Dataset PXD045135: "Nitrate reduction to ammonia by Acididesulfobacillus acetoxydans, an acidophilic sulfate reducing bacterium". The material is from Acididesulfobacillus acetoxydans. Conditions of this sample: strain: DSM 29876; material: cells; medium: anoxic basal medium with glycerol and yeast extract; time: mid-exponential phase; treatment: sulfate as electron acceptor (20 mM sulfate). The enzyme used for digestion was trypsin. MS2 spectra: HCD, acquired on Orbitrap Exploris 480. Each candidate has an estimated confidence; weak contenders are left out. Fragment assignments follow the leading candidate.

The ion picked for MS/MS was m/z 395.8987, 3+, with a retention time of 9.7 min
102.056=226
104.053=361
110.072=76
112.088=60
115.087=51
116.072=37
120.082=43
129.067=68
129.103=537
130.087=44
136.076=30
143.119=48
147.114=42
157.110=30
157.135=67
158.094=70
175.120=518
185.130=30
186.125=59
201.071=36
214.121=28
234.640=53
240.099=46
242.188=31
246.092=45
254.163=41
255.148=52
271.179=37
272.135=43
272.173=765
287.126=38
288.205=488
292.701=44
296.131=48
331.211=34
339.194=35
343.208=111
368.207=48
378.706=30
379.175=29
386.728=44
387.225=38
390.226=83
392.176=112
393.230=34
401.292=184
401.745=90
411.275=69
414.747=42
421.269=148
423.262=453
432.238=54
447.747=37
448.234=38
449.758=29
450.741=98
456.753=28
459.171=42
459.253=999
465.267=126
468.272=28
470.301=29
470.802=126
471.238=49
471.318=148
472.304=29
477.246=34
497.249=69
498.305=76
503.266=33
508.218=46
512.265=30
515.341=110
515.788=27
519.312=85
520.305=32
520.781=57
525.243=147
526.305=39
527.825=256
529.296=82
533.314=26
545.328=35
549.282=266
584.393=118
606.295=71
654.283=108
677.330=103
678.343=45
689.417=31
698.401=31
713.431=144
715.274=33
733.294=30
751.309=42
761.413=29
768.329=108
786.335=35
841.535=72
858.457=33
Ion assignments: 102.056 imm. E, 104.053 imm. M, 112.088 imm. R-NH3, 157.110 y1-H2O+, 158.094 y1-NH3+, 175.120 y1+, 246.092 b2+, 254.163 y2-H2O+, 255.148 y2-NH3+, 272.173 y2+, 292.701 y5++, 343.208 y3+, 390.226 parent-NH3+++, 421.269 y7++, 470.301 VKEI internal, 470.802 y8++, 519.312 y9-NH3++, 527.825 y9++, 584.393 y5+, 713.431 y6+, 841.535 y7+
What it could be:
1) MNVKEIKAPR - 0.99
PTMs: none | Formula: C51H92N16O14S | Cleavages seen: 8 of 9 | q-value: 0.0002 | Protein: 1-deoxy-D-xylulose-5-phosphate synthase (DEACI_0480, A0A8S0X1R0) | Species: Acididesulfobacillus acetoxydans | Residues the ladder does not order: I6-K7